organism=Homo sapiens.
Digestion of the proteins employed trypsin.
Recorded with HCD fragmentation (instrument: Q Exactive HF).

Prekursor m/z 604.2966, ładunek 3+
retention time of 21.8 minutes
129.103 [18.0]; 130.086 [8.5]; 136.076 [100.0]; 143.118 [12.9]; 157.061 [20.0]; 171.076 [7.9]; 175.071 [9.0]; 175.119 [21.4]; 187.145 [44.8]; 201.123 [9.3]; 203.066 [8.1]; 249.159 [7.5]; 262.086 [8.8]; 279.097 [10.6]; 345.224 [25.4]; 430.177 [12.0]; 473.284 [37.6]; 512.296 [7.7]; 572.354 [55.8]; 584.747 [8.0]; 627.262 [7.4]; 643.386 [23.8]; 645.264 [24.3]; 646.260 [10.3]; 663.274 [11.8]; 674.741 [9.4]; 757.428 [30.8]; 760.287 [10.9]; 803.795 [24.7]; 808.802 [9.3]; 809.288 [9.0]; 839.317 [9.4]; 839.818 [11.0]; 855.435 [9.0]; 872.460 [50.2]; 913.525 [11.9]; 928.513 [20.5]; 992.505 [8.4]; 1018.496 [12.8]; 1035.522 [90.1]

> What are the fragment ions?
175.119 y1, 345.224 y3, 473.284 y4, 572.354 y5, 643.386 y6, 757.428 y7, 872.460 y8, 1035.522 y9, 262.086 b2, 663.274 b6, 855.435 y8-NH3, 1018.496 y9-NH3, 430.177 b4-H2O, 645.264 b6-H2O, 279.097 int. YD, 136.076 immonium Y

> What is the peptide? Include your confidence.
C[+57.0215]TSVNTIYDNAVQGLR (99%)